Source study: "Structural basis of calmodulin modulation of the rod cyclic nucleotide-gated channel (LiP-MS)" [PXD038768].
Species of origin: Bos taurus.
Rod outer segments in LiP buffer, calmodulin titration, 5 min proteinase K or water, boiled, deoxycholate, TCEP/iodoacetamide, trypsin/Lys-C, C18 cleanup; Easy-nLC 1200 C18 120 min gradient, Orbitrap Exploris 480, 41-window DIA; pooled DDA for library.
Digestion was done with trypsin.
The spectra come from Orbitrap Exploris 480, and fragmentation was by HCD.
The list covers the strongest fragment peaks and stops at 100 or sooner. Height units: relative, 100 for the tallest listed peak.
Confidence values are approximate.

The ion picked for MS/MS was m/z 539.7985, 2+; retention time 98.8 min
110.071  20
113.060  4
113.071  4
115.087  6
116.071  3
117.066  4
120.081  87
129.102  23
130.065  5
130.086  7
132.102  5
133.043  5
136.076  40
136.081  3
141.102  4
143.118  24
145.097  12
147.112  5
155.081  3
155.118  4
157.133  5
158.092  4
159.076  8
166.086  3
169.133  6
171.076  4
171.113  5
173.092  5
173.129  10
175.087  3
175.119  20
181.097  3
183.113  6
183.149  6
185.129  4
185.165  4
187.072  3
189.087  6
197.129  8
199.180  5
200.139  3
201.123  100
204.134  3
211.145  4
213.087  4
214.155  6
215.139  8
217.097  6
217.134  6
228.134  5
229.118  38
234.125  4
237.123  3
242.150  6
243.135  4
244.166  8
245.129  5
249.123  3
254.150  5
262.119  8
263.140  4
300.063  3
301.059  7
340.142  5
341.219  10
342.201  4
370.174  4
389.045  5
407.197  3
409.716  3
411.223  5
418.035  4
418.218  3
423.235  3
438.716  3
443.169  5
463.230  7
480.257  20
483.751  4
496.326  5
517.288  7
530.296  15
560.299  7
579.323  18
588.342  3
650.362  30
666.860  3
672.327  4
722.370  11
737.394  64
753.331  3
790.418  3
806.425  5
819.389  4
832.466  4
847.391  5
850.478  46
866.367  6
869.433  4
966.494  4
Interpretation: DILSAVGTFR
Match probability: 0.99
Other possibilities: n/a
PTMs: none; Molecular formula: C48H79N13O15; Error: +0.5 ppm; Backbone bonds with an ion: 7 of 9; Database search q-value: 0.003; Protein: Retinal guanylyl cyclase 1 (GUCY2D, P55203); Protein positions: 960-969
Marked peaks:
- 120.08: imm F
- 143.12: internal AV-CO
- 158.09: y1-NH3
- 159.08: internal SA
- 171.11: internal AV
- 175.12: y1
- 201.12: a2
- 228.13: internal AVG
- 229.12: b2
- 249.12: internal TF
- 342.20: b3
- 411.22: b4-H2O
- 423.24: y3
- 463.23: y4-NH3
- 480.26: y4
- 579.32: y5
- 650.36: y6
- 737.39: y7
- 832.47: y8-H2O
- 850.48: y8